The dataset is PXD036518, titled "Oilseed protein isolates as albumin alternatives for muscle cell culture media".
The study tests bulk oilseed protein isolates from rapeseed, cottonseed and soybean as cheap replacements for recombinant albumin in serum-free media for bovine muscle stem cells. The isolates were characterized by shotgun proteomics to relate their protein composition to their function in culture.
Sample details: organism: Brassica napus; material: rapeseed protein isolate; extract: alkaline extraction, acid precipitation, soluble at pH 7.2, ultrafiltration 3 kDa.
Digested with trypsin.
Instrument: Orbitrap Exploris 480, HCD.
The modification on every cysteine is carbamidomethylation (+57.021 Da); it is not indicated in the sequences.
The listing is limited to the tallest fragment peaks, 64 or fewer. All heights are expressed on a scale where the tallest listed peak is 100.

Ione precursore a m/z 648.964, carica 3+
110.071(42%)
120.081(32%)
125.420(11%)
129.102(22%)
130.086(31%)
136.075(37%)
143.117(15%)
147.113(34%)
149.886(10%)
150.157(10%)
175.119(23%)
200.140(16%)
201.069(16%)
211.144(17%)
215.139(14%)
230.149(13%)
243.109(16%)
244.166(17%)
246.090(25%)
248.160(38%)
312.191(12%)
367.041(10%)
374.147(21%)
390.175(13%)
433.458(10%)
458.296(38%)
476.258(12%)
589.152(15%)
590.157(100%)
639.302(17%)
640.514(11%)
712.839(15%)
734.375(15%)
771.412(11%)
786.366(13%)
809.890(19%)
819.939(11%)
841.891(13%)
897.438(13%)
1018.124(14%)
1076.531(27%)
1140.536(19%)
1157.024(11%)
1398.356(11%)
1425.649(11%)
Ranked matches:
1. MNQFFHGWYM[Oxidation]EPLTK (confident, 99%)
Modifications: oxidation on M10; Molecular formula: C91H125N21O23S2; Cleavages seen: 10 of 14; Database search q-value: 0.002
Marked peaks: 147.113 -> y1, 248.160 -> y2, 458.296 -> y4, 734.375 -> y6, 897.438 -> y7, 1140.536 -> y9, 639.302 -> y10++, 712.839 -> y11++, 786.366 -> y12++, 246.090 -> b2, 374.147 -> b3, 129.102 -> y1-H2O, 130.086 -> y1-NH3, 230.149 -> y2-H2O, 841.891 -> y13-NH3++, 211.144 -> int(PL), 215.139 -> int(LT), 243.109 -> int(NQ), 312.191 -> int(PLT), 390.175 -> int(NQF), 110.071 -> immonium H, 120.081 -> immonium F, 136.075 -> immonium Y